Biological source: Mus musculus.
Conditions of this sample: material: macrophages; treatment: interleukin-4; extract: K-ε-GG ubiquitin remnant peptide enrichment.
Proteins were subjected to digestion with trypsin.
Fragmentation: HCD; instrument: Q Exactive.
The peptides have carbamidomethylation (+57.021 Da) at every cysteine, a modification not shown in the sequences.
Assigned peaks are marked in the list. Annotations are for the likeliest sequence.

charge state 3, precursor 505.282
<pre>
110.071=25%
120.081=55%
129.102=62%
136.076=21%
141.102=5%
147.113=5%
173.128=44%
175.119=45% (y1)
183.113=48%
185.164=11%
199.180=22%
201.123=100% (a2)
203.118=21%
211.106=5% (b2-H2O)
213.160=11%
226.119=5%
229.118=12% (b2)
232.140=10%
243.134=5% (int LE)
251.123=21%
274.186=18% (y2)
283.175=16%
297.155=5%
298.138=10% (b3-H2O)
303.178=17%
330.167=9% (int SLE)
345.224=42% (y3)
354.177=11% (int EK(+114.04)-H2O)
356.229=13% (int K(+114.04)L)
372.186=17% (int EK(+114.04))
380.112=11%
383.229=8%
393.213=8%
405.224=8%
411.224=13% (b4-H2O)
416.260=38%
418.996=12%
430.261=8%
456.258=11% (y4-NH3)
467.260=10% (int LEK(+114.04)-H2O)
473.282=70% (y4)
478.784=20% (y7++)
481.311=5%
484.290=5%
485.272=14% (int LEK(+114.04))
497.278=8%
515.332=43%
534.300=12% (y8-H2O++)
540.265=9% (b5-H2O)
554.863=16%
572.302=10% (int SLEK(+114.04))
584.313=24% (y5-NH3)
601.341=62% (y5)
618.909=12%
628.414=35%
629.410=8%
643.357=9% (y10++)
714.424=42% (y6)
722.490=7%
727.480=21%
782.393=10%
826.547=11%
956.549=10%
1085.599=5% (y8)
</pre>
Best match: EVSLEK(+114.04)LQQAVR (confidence 99%)
PTMs: a diglycine remnant of ubiquitin on K6
Molecular formula: C64H112N20O22
Monoisotopic mass: 1512.8260 Da
Matched intensity: 46%
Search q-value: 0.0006